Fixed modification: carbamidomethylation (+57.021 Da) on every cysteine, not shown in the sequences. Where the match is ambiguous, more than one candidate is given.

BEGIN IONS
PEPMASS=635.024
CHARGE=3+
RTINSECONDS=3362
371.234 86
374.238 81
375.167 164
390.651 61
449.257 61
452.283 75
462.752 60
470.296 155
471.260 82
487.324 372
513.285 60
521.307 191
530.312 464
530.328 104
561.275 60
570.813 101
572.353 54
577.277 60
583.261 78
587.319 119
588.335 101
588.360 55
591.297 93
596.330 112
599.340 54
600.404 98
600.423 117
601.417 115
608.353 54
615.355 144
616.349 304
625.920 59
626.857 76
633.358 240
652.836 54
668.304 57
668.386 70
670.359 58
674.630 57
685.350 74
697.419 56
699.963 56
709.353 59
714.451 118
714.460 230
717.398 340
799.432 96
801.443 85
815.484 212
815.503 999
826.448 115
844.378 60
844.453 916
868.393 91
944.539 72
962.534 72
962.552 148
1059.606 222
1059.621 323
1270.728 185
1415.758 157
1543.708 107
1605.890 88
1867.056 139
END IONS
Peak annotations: {"374.238": "y3", "487.324": "y4", "600.404": "y5", "714.451": "y6", "815.503": "y7", "962.552": "y8", "1059.621": "y9", "530.312": "y9^2", "1270.728": "y11", "717.398": "y12^2", "371.234": "b3", "470.296": "b4", "633.358": "b5", "844.453": "b7", "471.260": "b8^2", "697.419": "y6-NH3", "944.539": "y8-H2O", "521.307": "y9-H2O^2", "626.857": "y11-H2O^2", "1415.758": "y12-H2O", "452.283": "b4-H2O", "615.355": "b5-H2O", "826.448": "b7-H2O", "462.752": "b8-NH3^2", "375.167": "int. YPN"}
Match: EKLVYPNPFTNILNIK, 99%
Bonds covered: 10 of 15
Source protein: T9SS C-terminal target domain-containing protein (D1632_04245, A0A3M7LGH3)
Position in protein: 484-499
Order taken from the database: E1-L3, P6-N7, N14-K16

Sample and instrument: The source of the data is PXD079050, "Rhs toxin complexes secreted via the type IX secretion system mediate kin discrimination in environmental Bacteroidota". Taxonomy: Chryseobacterium nematophagum. Conditions of this sample: material: culture supernatant (secreted proteins); genotype: wild type; time: overnight culture; extract: TCA precipitation. enzyme=trypsin. Measurements were performed with timsTOF HT as the instrument.